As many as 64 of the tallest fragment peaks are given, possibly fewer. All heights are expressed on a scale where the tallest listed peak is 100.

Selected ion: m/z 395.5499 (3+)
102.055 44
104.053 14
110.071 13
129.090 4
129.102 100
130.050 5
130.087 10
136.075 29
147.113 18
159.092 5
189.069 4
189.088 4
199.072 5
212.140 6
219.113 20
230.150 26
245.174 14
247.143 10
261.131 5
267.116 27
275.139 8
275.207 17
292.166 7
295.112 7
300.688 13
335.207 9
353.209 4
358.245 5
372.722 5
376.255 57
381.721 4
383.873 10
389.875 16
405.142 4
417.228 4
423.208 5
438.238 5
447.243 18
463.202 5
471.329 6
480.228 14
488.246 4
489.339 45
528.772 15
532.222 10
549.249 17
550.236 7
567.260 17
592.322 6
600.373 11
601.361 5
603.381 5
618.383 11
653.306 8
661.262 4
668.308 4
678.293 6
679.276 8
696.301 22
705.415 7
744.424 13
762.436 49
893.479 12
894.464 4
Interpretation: KYMGSELTKK
Estimated confidence: 99%
Theoretical neutral mass: 1183.6271 Da
Explained intensity: 84%
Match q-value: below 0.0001
Protein: D-3-phosphoglycerate dehydrogenase (Amuc_0705, B2UQ07)
Protein positions: 131-140
Measured neutral mass: 1183.628 Da
Order not shown by the fragments: none
Ions assigned: 102.055 -> immonium E; 104.053 -> immonium M; 129.102 -> y_1-H2O; 130.087 -> y_1-NH3; 136.075 -> immonium Y; 147.113 -> y_1; 189.069 -> int(MG); 212.140 -> int(TK-H2O); 230.150 -> int(TK); 245.174 -> y_4²⁺; 267.116 -> int(YM-CO); 275.139 -> b_2-NH3; 275.207 -> y_2; 292.166 -> b_2; 295.112 -> int(YM); 300.688 -> y_5-H2O²⁺; 353.209 -> y_6²⁺; 358.245 -> y_3-H2O; 376.255 -> y_3; 381.721 -> y_7²⁺; 389.875 -> precursor-NH3³⁺; 405.142 -> int(MGSE); 423.208 -> b_3; 438.238 -> y_8-H2O²⁺; 447.243 -> y_8²⁺; 463.202 -> b_4-NH3; 471.329 -> y_4-H2O; 480.228 -> b_4; 489.339 -> y_4; 528.772 -> y_9²⁺; 549.249 -> b_5-H2O; 550.236 -> b_5-NH3; 567.260 -> b_5; 600.373 -> y_5-H2O; 601.361 -> y_5-NH3; 618.383 -> y_5; 668.308 -> a_6; 678.293 -> b_6-H2O; 679.276 -> b_6-NH3; 696.301 -> b_6; 705.415 -> y_6; 744.424 -> y_7-H2O; 762.436 -> y_7; 893.479 -> y_8

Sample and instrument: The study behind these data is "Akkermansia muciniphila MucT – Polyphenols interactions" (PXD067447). The analysed material came from Akkermansia muciniphila ATCC BAA-835. Enzymatic digestion was performed using trypsin. Spectra were acquired by HCD fragmentation; the instrument was Orbitrap Exploris 480.